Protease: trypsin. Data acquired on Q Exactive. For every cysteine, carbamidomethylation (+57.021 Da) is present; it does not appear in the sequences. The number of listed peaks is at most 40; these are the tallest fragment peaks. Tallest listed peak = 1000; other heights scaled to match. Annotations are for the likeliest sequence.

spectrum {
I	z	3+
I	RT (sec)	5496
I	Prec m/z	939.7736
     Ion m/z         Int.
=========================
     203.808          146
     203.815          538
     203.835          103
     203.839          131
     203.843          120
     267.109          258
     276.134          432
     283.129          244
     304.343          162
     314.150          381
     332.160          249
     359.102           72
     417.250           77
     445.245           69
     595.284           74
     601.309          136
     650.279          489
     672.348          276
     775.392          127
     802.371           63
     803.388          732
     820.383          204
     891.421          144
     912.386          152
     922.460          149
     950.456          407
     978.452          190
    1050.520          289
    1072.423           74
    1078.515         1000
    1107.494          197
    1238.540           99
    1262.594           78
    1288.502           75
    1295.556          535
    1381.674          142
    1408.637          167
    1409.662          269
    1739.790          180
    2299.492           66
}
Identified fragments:
267.109 internal-HE
276.134 internal-FQ
283.129 y2
314.150 internal-PSF-H2O
332.160 internal-PSF
445.245 internal-PSFL
601.309 b5
650.279 y5
672.348 b6
775.392 a7
802.371 y7-H2O
803.388 b7
820.383 y7
891.421 y8
922.460 a8
950.456 b8
978.452 y9
1050.520 a9
1078.515 b9
1107.494 y10
1238.540 y11
1262.594 b11
1295.556 y12
1381.674 a12
1408.637 y13
1409.662 b12
1739.790 y16
Sequence: FRAPEAMFQPSFLGMESAGIHETTY (confident)
PTMs: none
Calculated monoisotopic mass: 2816.2938 Da
Mass error: +1.8 ppm
Backbone bonds with an ion: 15 of 24
Order not shown by the fragments: F1-E5, P10-S11, G19-I20, H21-T23, T24-Y25